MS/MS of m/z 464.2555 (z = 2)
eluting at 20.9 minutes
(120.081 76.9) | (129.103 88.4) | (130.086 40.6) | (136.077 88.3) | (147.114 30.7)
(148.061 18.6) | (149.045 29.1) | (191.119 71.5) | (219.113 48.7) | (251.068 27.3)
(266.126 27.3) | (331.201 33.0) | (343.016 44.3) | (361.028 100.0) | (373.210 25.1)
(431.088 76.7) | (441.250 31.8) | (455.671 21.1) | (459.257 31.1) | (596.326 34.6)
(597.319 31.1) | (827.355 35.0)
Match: AFIHQPSK - firm, 99%
Calculated monoisotopic mass: 926.4974 Da | Matched intensity: 54% | Cleavages seen: 5 of 7
Peak annotations:
mz,ion
147.114,y1
331.201,y3
459.257,y4
596.326,y5
219.113,b2
597.319,b5
129.103,y1-H2O
130.086,y1-NH3
441.250,y4-H2O
191.119,a2
266.126,HQ internal
120.081,Imm-F

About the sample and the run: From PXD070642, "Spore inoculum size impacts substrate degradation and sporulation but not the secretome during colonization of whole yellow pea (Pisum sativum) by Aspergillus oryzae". Organisms in this study: Lathyrus oleraceus and Aspergillus oryzae RIB40. Conditions of this sample: material: aqueous extract of colonized pea; time: 7 days; medium: whole yellow pea (solid-state fermentation). The sample was digested using trypsin. The peptides were measured on Orbitrap Exploris 480.